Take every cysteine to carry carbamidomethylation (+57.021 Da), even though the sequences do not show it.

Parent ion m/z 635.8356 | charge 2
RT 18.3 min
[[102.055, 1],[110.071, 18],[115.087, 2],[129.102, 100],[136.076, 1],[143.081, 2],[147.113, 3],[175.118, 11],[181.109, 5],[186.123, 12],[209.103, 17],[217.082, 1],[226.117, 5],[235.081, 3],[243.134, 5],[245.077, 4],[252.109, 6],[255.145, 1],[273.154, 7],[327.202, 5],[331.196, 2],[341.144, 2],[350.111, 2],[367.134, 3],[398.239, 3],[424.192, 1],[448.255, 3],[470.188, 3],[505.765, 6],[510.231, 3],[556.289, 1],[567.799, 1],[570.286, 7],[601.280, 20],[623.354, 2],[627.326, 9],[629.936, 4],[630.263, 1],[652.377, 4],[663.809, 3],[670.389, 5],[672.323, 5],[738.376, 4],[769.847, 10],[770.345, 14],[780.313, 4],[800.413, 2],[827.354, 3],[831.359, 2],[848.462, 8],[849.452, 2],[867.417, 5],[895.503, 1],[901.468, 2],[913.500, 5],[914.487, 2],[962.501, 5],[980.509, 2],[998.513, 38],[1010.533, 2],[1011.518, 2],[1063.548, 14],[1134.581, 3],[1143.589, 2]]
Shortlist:
1) SGKPTKAPQDEL | 99%
Calculated mass: 1269.6565 Da
Backbone bonds with an ion: 8 of 11
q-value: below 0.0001
Protein match: Protein disulfide-isomerase (A0A7M7G183)
Location: 487-498
Organism: Nasonia vitripennis
Order not shown by the fragments: S1-K3, P8-Q9
Marked peaks: {"y5": 601.280, "y6": 672.323, "y7": 800.413, "y8": 901.468, "y9": 998.513, "b3": 273.154, "b7": 670.389, "b9": 895.503, "b9^2": 448.255, "b10": 1010.533, "b10^2": 505.765, "b11^2": 570.286, "y2-H2O": 243.134, "y9-H2O": 980.509, "b3-H2O": 255.145, "b7-H2O": 652.377, "precursor-NH3^2": 627.326, "int. KPT": 327.202, "int. PQD": 341.144, "int. PTKA": 398.239, "int. PQDE": 470.188, "int. PTKAPQ": 623.354, "imm. E": 102.055}
Likely co-fragmented peptide: HATNPLKGYDR, charge 2, m/z 636.33; its peaks: y1 175.118, b2 209.103, b4 424.192, y4 510.231, y7 848.462, y8 962.501, y9 1063.548

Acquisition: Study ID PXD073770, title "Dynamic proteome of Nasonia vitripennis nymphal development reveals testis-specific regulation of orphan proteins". This sample is of Nasonia vitripennis origin. Cleavage enzyme: trypsin. Tandem mass spectra were obtained on Q Exactive HF.